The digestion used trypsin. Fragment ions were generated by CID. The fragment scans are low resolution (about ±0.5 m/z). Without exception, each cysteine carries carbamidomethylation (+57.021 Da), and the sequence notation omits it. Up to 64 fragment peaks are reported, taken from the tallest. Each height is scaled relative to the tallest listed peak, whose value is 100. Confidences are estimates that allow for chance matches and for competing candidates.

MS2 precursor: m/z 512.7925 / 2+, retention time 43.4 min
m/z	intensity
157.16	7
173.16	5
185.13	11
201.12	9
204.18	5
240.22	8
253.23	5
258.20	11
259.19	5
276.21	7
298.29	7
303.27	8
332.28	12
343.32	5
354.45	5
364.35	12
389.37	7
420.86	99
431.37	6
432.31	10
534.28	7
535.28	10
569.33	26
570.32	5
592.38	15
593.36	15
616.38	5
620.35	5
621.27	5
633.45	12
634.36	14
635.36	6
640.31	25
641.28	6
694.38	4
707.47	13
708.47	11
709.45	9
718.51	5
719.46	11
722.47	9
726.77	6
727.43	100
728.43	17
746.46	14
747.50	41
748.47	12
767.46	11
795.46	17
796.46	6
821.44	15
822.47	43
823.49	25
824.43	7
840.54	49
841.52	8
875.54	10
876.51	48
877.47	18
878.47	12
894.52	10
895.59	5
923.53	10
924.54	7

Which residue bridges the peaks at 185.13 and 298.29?
The gap comes to 113.16. The residue that fits is leucine or isoleucine (L/I), residue mass 113.08.

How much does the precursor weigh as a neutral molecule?
It comes to 1023.570 Da, via (m/z − 1.00728) × 2.

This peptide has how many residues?
10 residues in total.

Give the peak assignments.
204.18: y2 | 303.27: y3 | 432.31: y4 | 569.33: y5 | 640.31: y6 | 727.43: y7 | 364.35: y7 2+ | 840.54: y8 | 420.86: y8 2+ | 185.13: b2 | 298.29: b3 | 593.36: b6 | 722.47: b7 | 821.44: b8 | 157.16: a2 | 694.38: a7 | 570.32: y5 M+1 | 641.28: y6 M+1 | 728.43: y7 M+1 | 841.52: y8 M+1

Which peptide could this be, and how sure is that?
ALISAHEVGK [firm]